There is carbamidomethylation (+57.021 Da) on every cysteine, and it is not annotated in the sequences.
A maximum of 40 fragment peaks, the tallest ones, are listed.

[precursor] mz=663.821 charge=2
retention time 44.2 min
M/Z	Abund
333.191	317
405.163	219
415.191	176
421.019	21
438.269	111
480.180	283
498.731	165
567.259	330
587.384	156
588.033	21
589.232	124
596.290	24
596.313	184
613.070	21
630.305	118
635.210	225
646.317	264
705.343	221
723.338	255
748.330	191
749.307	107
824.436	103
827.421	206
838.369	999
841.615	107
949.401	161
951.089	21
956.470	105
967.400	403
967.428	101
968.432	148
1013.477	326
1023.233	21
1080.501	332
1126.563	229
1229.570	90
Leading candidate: VFLEDAGFDWK (prob. 99%)
Mods: none
Formula: C64H87N13O18
Matched intensity: 35%
Bond coverage: 5 of 10
Source protein: Aldehyde dehydrogenase domain-containing protein (CHLRE_12g520350v5, A8J5Z8)
Protein positions: 292-302
Organism: Chlamydomonas reinhardtii
Observed mass: 1325.627 Da
Ions assigned:
m/z 838.369: y7
m/z 1080.501: y9
m/z 333.191: y2
m/z 723.338: y6
m/z 705.343: y6-H2O
m/z 949.401: y8-H2O
m/z 967.428: y8

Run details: Sample source (organism): Chlamydomonas reinhardtii. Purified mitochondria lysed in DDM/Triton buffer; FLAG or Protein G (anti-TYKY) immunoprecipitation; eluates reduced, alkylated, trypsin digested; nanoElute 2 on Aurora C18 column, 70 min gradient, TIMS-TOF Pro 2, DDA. Recorded for this sample: material: purified mitochondria; extract: immunoprecipitation eluate. The sample was digested using trypsin. Instrument used: Q Exactive.